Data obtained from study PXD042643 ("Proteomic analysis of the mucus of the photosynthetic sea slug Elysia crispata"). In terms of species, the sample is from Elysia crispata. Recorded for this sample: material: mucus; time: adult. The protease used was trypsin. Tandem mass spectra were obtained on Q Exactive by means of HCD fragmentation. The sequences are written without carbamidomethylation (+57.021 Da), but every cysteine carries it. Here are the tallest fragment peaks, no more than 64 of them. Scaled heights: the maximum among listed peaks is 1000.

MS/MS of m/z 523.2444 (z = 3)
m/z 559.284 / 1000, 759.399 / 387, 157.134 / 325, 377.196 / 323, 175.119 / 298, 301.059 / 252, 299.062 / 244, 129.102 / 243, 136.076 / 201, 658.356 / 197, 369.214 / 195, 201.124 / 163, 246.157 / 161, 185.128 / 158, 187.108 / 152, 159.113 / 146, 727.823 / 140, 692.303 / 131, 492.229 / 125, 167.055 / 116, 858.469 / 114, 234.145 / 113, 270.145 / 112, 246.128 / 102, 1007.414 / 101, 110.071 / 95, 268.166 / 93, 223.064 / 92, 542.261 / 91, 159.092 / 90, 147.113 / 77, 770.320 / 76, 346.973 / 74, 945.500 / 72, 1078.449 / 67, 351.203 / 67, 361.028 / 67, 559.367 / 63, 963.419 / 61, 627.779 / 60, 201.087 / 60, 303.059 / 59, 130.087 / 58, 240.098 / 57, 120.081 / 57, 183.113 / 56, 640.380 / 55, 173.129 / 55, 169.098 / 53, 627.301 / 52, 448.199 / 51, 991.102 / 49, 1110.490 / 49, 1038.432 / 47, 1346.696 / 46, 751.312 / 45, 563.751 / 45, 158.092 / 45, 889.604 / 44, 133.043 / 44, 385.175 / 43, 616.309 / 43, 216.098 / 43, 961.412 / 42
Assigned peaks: 136.076: imm Y, 157.134: a2, 158.092: y1-NH3, 175.119: y1, 185.128: b2, 246.157: y2, 377.196: y3, 492.229: y4, 563.751: y9²⁺, 627.779: y10²⁺, 692.303: y11²⁺, 727.823: y12²⁺, 770.320: y6, 1038.432: y8-NH3
Best hit: LAEQAERYDDMAR (prob. 0.99)
Precursor error: +1.1 ppm | Matched intensity: 27% | Cleavages seen: 9 of 12